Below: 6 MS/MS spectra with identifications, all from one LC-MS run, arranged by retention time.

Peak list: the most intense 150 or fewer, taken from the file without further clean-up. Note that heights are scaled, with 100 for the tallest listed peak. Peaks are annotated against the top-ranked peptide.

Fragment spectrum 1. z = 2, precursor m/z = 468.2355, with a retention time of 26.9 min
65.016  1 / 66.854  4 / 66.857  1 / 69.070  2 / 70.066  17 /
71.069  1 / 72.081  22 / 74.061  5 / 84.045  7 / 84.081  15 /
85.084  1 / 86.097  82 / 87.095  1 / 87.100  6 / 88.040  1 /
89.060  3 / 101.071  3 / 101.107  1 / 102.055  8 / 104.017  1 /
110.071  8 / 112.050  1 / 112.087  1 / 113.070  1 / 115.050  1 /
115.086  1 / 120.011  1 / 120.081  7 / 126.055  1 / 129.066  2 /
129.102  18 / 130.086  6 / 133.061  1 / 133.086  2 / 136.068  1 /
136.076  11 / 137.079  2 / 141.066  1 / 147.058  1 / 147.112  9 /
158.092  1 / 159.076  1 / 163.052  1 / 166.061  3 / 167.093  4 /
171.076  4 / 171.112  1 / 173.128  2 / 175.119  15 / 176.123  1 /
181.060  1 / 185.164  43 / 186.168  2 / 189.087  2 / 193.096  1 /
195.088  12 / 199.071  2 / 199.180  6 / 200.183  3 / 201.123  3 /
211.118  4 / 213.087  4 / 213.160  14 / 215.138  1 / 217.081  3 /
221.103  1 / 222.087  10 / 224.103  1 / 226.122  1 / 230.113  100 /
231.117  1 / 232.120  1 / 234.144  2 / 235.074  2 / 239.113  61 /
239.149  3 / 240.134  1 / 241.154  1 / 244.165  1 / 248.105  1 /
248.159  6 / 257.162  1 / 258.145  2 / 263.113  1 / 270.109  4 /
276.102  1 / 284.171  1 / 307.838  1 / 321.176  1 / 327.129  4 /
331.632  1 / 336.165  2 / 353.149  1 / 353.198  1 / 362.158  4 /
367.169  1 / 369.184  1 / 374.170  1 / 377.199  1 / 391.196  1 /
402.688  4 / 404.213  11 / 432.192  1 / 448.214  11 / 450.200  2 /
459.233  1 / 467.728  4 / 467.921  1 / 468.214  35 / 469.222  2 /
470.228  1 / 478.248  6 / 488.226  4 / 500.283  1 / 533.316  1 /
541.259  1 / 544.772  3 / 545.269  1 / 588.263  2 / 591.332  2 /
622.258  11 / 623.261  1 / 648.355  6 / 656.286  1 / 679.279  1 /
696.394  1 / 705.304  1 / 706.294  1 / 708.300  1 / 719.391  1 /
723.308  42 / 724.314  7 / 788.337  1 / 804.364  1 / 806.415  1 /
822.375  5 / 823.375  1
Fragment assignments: 74.061 immonium T | 84.045 immonium E-H2O | 84.081 immonium K-NH3 | 85.084 immonium K-NH3 isotope | 86.097 immonium L/I | 87.100 immonium L/I isotope | 101.107 immonium K | 102.055 a1 | 129.102 y1-H2O | 130.086 y1-NH3 | 147.112 y1 | 189.087 a2 | 199.071 b2-H2O | 217.081 b2 | 248.159 y2 | 270.109 b3-H2O | 327.129 b4-H2O | 377.199 y3 | 459.233 prec-H2O++ | 478.248 y4 | 541.259 b6-H2O | 591.332 y5 | 648.355 y6 | 719.391 y7 | 806.415 y8
Best candidate: ESAGLTETK - firm, 99%
Error: -4.6 ppm | Cleavages seen: 8 of 8 | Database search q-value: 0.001

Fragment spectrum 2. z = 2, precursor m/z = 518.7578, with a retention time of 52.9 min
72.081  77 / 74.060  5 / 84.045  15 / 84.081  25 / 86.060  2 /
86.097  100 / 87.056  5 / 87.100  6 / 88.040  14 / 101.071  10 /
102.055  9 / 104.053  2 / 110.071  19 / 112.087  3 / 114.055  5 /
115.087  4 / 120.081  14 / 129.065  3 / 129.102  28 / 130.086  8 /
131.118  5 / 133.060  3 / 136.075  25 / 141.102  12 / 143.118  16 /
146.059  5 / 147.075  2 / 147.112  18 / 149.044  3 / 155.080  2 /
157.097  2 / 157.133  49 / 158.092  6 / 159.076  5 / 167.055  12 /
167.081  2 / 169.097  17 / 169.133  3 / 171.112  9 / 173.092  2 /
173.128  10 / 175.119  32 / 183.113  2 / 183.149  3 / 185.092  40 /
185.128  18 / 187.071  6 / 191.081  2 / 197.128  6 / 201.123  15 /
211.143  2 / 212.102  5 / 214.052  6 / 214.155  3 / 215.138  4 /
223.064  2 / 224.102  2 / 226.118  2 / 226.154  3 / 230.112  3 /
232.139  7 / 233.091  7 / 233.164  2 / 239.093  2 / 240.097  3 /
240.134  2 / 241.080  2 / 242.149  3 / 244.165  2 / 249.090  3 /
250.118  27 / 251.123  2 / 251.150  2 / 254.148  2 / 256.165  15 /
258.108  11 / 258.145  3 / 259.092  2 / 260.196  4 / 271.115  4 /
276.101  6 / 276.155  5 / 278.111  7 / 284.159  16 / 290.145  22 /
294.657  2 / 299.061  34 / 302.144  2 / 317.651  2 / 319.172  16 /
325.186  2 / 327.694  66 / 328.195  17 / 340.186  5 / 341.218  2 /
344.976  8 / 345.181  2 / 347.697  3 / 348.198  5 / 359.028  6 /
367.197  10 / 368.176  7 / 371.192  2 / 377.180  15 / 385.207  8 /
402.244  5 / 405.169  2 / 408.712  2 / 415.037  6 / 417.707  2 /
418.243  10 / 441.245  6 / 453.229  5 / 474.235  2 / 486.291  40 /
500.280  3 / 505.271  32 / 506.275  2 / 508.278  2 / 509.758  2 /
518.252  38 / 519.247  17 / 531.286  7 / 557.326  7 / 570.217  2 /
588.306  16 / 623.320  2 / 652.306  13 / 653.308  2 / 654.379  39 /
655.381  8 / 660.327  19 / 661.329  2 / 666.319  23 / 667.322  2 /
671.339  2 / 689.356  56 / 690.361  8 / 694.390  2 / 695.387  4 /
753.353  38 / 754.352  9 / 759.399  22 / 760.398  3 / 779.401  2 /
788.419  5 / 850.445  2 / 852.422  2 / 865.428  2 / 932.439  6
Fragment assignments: 72.081 immonium V | 74.060 immonium T | 86.060 a1 | 104.053 immonium M | 112.087 immonium R-NH3 | 114.055 b1 | 157.097 a2 | 158.092 y1-NH3 | 167.081 b2-H2O | 175.119 y1 | 185.092 b2 | 232.139 y2 | 256.165 a3 | 284.159 b3 | 302.144 y3-NH3 | 317.651 y6-H2O++ | 319.172 y3 | 345.181 y7-CH4SO++ | 367.197 b4-H2O | 368.176 y7-H2O++ | 377.180 y7++ | 385.207 b4 | 417.707 y8-H2O++ | 418.243 y4 | 453.229 y9-H2O++ | 505.271 y5 | 506.275 y5 isotope | 588.306 y6-CH4SO | 652.306 y6 | 653.308 y6 isotope | 689.356 y7-CH4SO | 690.361 y7-CH4SO isotope | 753.353 y7 | 754.352 y7 isotope | 788.419 y8-CH4SO | 852.422 y8
Best candidate: [Acetyl]-AAVTM[Oxidation]SVSGR - firm, 99%
Error: -0.8 ppm | Cleavages seen: 9 of 9 | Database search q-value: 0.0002

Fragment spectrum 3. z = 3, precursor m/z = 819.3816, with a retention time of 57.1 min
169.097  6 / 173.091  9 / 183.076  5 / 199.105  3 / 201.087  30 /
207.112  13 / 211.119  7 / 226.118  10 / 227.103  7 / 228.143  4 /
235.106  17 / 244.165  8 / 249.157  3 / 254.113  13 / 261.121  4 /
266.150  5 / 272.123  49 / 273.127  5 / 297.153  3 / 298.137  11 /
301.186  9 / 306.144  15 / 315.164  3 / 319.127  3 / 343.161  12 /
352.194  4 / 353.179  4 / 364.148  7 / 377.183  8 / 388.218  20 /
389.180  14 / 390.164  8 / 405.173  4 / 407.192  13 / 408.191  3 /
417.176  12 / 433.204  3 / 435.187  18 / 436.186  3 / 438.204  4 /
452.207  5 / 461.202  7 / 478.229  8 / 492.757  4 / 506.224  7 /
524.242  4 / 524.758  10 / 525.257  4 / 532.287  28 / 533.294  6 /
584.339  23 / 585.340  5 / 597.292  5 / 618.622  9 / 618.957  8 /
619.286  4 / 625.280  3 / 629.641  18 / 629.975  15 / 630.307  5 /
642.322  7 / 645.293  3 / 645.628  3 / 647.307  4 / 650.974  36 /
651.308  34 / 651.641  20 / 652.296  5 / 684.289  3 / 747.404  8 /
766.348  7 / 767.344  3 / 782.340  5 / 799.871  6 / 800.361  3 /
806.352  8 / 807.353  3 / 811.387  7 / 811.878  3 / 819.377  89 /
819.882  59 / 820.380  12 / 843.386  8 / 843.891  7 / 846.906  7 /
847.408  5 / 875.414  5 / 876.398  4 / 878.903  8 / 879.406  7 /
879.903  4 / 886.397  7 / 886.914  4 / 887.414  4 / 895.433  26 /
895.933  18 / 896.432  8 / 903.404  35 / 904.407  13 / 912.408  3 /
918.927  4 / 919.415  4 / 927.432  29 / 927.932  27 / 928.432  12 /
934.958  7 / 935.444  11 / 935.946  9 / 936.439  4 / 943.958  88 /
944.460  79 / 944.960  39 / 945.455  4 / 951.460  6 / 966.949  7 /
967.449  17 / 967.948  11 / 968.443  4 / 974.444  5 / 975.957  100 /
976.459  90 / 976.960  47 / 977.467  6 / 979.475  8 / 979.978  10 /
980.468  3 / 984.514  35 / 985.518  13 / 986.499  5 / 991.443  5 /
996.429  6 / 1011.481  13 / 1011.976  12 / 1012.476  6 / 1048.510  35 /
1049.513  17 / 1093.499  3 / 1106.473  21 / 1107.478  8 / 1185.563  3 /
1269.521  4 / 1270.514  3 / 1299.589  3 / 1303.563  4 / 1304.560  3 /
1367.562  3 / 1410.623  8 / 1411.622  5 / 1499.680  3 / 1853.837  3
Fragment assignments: 169.097 int AP | 173.091 a2 | 183.076 b2-H2O | 201.087 b2 | 207.112 int AY-CO | 235.106 int AY | 244.165 y2 | 254.113 b3-H2O | 261.121 int YP | 266.150 int APP | 272.123 b3 | 273.127 b3 isotope | 301.186 y3 | 306.144 int AAY | 353.179 int PPAS | 377.183 int AAYA | 388.218 y4 | 407.192 a4 | 417.176 b4-H2O | 435.187 b4 | 436.186 b4 isotope | 478.229 a5 | 492.757 y10-CH4SO++ | 506.224 b5 | 524.242 int PPASGN | 524.758 y10++ | 525.257 y10++ isotope | 584.339 y6 | 585.340 y6 isotope | 747.404 y7 | 799.871 y15++ | 811.387 y16-CH4SO++ | 819.377 prec+++ | 843.386 y16++ | 843.891 y16++ isotope | 846.906 y17-CH4SO++ | 847.408 y17-CH4SO++ isotope | 878.903 y17++ | 879.406 y17++ isotope | 879.903 y17++ 2nd isotope | 895.433 y18-CH4SO++ | 895.933 y18-CH4SO++ isotope | 896.432 y18-CH4SO++ 2nd isotope | 927.432 y18++ | 927.932 y18++ isotope | 928.432 y18++ 2nd isotope | 943.958 y19-CH4SO++ | 944.460 y19-CH4SO++ isotope | 944.960 y19-CH4SO++ 2nd isotope | 945.455 y19-CH4SO++ 3rd isotope | 951.460 y9 | 966.949 y19-H2O++ | 967.449 y19-NH3++ | 967.948 y19-NH3++ isotope | 968.443 y19-NH3++ 2nd isotope | 975.957 y19++ | 976.459 y19++ isotope | 976.960 y19++ 2nd isotope | 977.467 y19++ 3rd isotope | 979.475 y20-CH4SO++ | 979.978 y20-CH4SO++ isotope | 984.514 y10-CH4SO | 985.518 y10-CH4SO isotope | 1011.481 y20++ | 1011.976 y20++ isotope | 1012.476 y20++ 2nd isotope | 1048.510 y10 | 1049.513 y10 isotope | 1185.563 y11
Best candidate: EAAYAPPASGNQNHPGM[Oxidation]YPVSGPK - firm, 99%
Error: +0.1 ppm | Cleavages seen: 16 of 23 | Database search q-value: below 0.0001

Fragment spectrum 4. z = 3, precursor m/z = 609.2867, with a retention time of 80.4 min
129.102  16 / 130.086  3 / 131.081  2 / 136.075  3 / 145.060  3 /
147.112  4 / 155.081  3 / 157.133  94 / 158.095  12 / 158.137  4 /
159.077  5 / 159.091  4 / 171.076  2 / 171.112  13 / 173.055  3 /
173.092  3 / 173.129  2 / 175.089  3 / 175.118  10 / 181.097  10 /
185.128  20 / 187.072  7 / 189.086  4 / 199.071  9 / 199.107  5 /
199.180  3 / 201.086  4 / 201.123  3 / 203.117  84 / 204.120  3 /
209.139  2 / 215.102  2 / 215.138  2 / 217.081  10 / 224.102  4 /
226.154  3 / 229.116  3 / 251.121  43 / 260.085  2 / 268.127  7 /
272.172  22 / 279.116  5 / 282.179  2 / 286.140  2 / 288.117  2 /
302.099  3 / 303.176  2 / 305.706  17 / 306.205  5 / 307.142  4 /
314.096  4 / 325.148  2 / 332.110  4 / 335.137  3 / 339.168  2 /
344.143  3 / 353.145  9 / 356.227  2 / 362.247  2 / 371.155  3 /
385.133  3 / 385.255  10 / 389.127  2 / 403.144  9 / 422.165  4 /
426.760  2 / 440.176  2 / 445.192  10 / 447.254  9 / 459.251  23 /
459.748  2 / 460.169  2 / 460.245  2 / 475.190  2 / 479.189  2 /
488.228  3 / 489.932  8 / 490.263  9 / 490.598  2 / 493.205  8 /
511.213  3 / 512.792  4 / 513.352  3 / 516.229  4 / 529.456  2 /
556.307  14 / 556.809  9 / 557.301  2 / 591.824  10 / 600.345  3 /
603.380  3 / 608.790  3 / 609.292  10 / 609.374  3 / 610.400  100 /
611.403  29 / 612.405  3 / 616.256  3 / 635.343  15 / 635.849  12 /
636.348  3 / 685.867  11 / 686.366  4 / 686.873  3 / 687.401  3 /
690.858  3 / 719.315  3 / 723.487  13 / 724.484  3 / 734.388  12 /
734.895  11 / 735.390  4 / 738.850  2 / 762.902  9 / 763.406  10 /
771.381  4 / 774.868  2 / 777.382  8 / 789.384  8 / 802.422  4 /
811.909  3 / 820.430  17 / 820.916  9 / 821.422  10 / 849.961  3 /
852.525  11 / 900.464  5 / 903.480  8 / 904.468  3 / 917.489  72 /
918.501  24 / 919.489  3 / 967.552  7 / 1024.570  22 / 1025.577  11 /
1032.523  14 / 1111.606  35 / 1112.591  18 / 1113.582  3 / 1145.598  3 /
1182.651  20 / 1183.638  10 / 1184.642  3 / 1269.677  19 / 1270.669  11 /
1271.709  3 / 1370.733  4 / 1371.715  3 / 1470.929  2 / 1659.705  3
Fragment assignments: 129.102 y1-H2O | 130.086 y1-NH3 | 147.112 y1 | 251.121 a2 | 279.116 b2 | 288.117 int ADT | 314.096 int DTD-H2O | 332.110 int DTD | 344.143 int DLD | 356.227 int LNK | 403.144 int ADTD | 445.192 int DTDL | 459.251 y8++ | 459.748 y8++ isotope | 603.380 y5 | 738.850 y13++ | 763.406 y6 | 802.422 y7-H2O | 820.430 y7 | 900.464 y8-NH3 | 917.489 y8 | 1032.523 y9 | 1145.598 y10
Best candidate: FMADTDLDPGC[Carbamidomethyl]TLNKK - firm, 99%
Error: -0.2 ppm | Cleavages seen: 9 of 15 | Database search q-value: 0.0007

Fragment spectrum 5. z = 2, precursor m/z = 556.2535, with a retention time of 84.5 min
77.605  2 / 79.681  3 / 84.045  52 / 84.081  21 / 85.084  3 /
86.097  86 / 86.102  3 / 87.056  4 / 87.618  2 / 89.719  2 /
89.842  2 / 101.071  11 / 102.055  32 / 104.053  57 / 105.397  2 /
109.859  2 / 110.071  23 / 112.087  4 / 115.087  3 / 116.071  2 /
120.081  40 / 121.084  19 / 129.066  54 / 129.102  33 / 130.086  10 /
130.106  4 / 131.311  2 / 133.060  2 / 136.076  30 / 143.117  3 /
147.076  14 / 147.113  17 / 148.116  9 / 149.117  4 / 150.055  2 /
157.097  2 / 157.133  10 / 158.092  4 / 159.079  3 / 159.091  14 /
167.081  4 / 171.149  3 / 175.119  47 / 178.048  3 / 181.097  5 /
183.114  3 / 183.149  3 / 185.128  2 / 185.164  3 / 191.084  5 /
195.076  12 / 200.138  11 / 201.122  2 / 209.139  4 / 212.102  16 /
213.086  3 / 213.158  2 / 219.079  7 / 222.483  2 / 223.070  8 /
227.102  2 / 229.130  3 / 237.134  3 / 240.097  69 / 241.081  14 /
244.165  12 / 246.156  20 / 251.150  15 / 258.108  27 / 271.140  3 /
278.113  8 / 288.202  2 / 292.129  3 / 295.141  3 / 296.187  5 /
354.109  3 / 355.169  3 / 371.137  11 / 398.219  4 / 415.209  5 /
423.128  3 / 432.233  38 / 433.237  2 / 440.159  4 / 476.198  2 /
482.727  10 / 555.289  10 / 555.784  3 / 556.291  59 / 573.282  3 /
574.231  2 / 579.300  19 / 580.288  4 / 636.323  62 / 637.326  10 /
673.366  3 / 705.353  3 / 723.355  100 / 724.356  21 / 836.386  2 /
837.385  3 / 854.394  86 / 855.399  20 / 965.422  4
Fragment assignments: 84.045 immonium E-H2O | 101.071 immonium Q | 102.055 a1 | 104.053 immonium M | 112.087 immonium R-NH3 | 120.081 immonium F | 158.092 y1-NH3 | 159.091 immonium W | 175.119 y1 | 191.084 int MS-CO | 219.079 int MS | 229.130 y2-NH3 | 240.097 b2-H2O | 241.081 b2-NH3 | 246.156 y2 | 258.108 b2 | 292.129 int SGF | 371.137 b3-H2O | 415.209 y3-NH3 | 432.233 y3 | 433.237 y3 isotope | 482.727 y8-H2O++ | 579.300 y4 | 636.323 y5 | 637.326 y5 isotope | 723.355 y6 | 724.356 y6 isotope | 836.386 y7-H2O | 854.394 y7 | 855.399 y7 isotope | 965.422 y8-NH3
Best candidate: EQMSGFWAR - firm, 99%
Error: +0.7 ppm | Cleavages seen: 7 of 8 | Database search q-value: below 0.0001

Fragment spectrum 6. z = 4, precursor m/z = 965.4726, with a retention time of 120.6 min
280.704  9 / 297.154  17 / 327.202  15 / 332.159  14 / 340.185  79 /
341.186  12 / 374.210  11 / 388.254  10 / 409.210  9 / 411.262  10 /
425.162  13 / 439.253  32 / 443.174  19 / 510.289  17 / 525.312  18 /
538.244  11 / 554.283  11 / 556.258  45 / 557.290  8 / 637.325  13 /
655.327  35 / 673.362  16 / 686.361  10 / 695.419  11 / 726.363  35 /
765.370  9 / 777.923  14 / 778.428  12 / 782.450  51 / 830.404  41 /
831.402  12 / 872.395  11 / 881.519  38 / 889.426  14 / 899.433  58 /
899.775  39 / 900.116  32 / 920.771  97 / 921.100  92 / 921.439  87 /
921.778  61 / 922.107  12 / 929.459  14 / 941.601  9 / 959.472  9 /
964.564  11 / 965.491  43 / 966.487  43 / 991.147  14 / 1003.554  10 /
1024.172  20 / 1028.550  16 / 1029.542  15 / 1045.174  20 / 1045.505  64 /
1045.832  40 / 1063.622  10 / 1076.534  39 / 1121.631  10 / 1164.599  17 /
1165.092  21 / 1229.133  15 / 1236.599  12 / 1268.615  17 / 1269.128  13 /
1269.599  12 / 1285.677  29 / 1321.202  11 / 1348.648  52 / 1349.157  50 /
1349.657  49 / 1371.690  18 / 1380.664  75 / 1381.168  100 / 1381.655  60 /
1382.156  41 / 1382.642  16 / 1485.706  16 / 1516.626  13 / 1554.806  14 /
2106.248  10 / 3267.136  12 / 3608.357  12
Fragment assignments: 297.154 int PQA | 332.159 int AYP | 340.185 int PEL | 341.186 int PEL isotope | 388.254 y3 | 425.162 b4-H2O | 439.253 int PELV | 443.174 b4 | 510.289 int PELVA | 525.312 y4 | 538.244 b5-H2O | 556.258 b5 | 637.325 b6-H2O | 655.327 b6 | 695.419 y6 | 726.363 b7 | 777.923 y15++ | 778.428 y15++ isotope | 782.450 y7 | 881.519 y8 | 889.426 b8 | 920.771 y27+++ | 921.100 y27+++ isotope | 921.439 y27+++ 2nd isotope | 921.778 y27+++ 3rd isotope | 1028.550 y9 | 1045.174 y30+++ | 1045.505 y30+++ isotope | 1045.832 y30+++ 2nd isotope | 1063.622 y10-CH4SO | 1348.648 y27-CH4SO++ | 1349.157 y27-CH4SO++ isotope | 1349.657 y27-CH4SO++ 2nd isotope | 1380.664 y27++ | 1381.168 y27++ isotope | 1485.706 y29++ | 1554.806 y15
Best candidate: DTPELVAYPLPQASSSYM[Oxidation]HGGSPSGSVVM[Oxidation]VSGLHQLK - good, 90%
Error: +0.2 ppm | Cleavages seen: 13 of 36 | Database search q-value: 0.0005

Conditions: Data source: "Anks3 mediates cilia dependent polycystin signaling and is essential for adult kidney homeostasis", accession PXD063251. In terms of species, the sample is from Mus musculus. The proteins were cleaved with trypsin. Instrument of acquisition: Q Exactive Plus.